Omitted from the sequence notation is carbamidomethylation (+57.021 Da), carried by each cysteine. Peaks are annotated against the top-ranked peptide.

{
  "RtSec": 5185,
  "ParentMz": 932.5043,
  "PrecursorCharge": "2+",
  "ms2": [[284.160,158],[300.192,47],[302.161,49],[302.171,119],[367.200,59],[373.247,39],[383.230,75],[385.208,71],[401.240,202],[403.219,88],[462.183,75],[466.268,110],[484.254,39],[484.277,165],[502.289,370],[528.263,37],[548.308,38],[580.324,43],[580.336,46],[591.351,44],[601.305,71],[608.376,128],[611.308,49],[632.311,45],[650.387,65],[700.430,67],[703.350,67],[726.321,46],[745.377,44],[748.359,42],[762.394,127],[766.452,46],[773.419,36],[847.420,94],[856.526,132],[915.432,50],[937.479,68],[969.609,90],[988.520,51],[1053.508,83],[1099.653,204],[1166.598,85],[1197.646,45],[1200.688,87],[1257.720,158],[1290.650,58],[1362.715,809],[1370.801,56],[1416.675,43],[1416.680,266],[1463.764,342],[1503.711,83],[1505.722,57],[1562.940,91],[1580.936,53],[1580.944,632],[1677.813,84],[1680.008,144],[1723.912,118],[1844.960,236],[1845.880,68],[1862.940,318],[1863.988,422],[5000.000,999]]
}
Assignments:
611.31: y5
726.32: y6
1053.51: y9
1166.60: y10
1362.72: y12
1463.76: y13
302.17: b3
401.24: b4
502.29: b5
284.16: b3-H2O
383.23: b4-H2O
484.28: b5-H2O
373.25: a4
1863.99: parent
300.19: internal TVV
Call: TTVVTPVIDVIDDTTFK
P(correct): 90%
Monoisotopic mass: 1862.9877 Da; Error: +3.4 ppm; Intensity explained: 34%; Backbone bonds with an ion: 7 of 16; Measured neutral mass: 1862.994 Da; Order taken from the database: T1-V3, P6-V7, D9-I11, D13-K17

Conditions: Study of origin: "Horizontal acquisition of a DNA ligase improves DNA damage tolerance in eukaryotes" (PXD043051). Source species: Adineta vaga. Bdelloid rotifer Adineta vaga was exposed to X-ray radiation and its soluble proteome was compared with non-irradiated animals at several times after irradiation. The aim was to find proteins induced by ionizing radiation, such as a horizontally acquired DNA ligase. Conditions of this sample: material: whole animal soluble protein extract. For digestion, trypsin was used. Mass spectrometer used: timsTOF Pro.